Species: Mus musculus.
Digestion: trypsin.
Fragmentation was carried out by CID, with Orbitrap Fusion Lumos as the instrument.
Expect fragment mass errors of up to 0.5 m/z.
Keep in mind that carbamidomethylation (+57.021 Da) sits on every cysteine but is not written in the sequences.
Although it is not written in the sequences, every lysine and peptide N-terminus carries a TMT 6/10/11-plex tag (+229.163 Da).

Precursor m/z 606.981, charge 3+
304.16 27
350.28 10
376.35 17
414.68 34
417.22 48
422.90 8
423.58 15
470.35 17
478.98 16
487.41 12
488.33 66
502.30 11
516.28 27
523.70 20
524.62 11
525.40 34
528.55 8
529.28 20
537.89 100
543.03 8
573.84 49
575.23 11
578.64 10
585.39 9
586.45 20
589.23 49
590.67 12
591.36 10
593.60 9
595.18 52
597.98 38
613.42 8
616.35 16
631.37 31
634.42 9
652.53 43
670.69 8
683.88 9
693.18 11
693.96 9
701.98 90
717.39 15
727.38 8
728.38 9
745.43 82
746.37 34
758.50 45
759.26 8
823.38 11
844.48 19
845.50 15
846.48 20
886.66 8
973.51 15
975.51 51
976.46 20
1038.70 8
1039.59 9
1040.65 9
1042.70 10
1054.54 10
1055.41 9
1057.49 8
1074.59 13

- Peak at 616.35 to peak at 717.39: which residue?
  Here the gap is 101.04, a match for threonine (T) with its residue mass of 101.05.

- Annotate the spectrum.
  304.16 (y2), 417.22 (y3), 422.90 (y7^2+), 487.41 (y8^2+), 488.33 (b7^2+), 516.28 (y4), 537.89 (b8^2+), 595.18 (b9^2+), 616.35 (b4), 631.37 (y5), 652.53 (b10^2+), 701.98 (b11^2+), 717.39 (b5), 727.38 (y6-18), 728.38 (y6-17), 745.43 (y6), 746.37 (y6 13C), 758.50 (b12^2+), 844.48 (y7), 846.48 (b6), 973.51 (y8), 975.51 (b7), 976.46 (b7 13C), 1074.59 (b8)

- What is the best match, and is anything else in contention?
  EGLSTEEVNDVLER, very high

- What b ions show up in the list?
  b4, b5, b6, b7, b8, b9, b10, b11 and b12.

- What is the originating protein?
  Utrophin (Utrn, E9Q6R7), residues 762 to 775.